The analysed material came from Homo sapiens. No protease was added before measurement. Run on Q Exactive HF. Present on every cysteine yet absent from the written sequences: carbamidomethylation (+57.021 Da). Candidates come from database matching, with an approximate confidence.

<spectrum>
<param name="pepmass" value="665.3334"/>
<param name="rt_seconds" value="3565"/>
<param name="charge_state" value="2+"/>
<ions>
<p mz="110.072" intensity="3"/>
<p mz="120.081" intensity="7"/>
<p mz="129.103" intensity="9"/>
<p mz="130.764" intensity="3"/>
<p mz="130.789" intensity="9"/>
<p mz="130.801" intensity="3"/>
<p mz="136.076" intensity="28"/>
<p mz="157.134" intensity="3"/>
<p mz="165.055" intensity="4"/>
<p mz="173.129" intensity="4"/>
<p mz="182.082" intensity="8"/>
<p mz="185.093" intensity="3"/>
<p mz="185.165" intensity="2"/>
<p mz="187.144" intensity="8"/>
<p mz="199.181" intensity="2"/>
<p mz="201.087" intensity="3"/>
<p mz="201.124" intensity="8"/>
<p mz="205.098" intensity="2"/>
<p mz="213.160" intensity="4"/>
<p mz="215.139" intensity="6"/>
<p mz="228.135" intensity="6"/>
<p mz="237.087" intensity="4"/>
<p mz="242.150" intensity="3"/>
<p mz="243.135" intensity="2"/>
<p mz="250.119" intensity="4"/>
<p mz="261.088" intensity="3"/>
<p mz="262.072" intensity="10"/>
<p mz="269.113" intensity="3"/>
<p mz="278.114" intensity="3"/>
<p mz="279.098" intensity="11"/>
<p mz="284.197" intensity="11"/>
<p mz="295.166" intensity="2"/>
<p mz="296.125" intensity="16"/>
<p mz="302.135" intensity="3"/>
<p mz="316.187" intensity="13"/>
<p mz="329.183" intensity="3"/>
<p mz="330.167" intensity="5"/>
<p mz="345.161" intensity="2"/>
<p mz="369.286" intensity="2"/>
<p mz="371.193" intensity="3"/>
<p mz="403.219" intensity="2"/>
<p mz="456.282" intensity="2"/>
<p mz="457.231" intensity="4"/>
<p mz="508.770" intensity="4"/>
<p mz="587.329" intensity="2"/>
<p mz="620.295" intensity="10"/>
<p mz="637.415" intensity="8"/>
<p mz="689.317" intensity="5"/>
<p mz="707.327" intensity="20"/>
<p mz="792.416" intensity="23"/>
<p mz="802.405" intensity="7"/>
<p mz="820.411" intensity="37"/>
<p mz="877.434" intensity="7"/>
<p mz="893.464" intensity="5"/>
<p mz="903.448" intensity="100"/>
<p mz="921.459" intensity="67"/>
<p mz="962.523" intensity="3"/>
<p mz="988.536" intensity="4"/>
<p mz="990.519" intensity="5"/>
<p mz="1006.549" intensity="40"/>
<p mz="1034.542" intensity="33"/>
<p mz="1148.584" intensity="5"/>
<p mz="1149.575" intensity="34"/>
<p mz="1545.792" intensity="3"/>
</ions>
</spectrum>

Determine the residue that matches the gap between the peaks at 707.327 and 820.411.
The gap is 113.084, which matches leucine or isoleucine (L/I), residue mass 113.084.

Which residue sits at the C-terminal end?
Residue: tyrosine (Y).

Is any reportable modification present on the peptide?
No modification to report.

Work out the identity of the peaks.
182.082 [y1 +Y], 296.125 [y2 +N], 457.231 [b3 +RHY], 620.295 [b4 +Y], 707.327 [b5 +S], 820.411 [b6 +I], 921.459 [b7 +T], 1034.542 [b8 +I], 1148.584 [b9 +N], 278.114 [y2-H2O], 279.098 [y2-NH3], 689.317 [b5-H2O], 345.161 [b5-H2O^2], 802.405 [b6-H2O], 903.448 [b7-H2O], 508.770 [b8-H2O^2], 792.416 [a6], 893.464 [a7], 1006.549 [a8], 173.129 [int(SI-CO)], 187.144 [int(IT-CO)], 201.124 [int(SI)], 215.139 [int(IT)], 228.135 [int(IN)], 329.183 [int(TIN)], 110.072 [immonium H], 136.076 [immonium Y]

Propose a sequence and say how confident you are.
RHYYSITINY
Estimated probability: 99%

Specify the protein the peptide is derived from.
26S proteasome non-ATPase regulatory subunit 14 (PSMD14, O00487), residues 198 to 207.